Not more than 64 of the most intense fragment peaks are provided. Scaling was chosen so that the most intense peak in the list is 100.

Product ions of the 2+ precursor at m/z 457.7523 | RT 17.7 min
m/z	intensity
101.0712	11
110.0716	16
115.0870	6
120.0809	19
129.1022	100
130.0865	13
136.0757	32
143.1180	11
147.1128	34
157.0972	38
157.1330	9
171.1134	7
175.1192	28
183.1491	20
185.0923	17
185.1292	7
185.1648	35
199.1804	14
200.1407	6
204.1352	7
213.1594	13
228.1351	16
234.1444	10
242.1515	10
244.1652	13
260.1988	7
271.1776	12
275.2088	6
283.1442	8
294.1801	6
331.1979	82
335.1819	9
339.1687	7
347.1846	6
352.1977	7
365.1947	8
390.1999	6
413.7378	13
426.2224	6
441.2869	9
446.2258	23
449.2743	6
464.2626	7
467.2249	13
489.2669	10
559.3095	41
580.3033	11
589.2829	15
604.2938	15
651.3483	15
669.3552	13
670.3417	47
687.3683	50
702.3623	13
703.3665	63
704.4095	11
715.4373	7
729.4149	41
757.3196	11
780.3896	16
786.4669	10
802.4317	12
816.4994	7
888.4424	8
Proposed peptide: GGIQLDPSK (secure)
Calculated monoisotopic mass: 913.4869 Da
Precursor error: +3.4 ppm
Share of listed intensity explained: 40%
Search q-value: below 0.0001
Protein match: Glutamate dehydrogenase (Celly_1161, F0RFP1)
Protein positions: 113-121
Annotation: 147.1128 -> y1 | 234.1444 -> y2 | 331.1979 -> y3 | 446.2258 -> y4 | 559.3095 -> y5 | 687.3683 -> y6 | 228.1351 -> b3 | 129.1022 -> y1-H2O | 130.0865 -> y1-NH3 | 669.3552 -> y6-H2O | 670.3417 -> y6-NH3 | 335.1819 -> y6-H2O^2+ | 339.1687 -> b4-NH3 | 200.1407 -> a3 | 101.0712 -> Imm-Q

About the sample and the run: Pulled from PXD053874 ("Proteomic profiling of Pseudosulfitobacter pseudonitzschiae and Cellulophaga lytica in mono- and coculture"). Organisms in this study: Cellulophaga lytica and Pseudosulfitobacter pseudonitzschiae. Sample details: material: cells from agar colonies; medium: RMAR agar (1.2% agar). Digestion was done with trypsin. Instrument used: Orbitrap Exploris 480. Fragmentation used: HCD.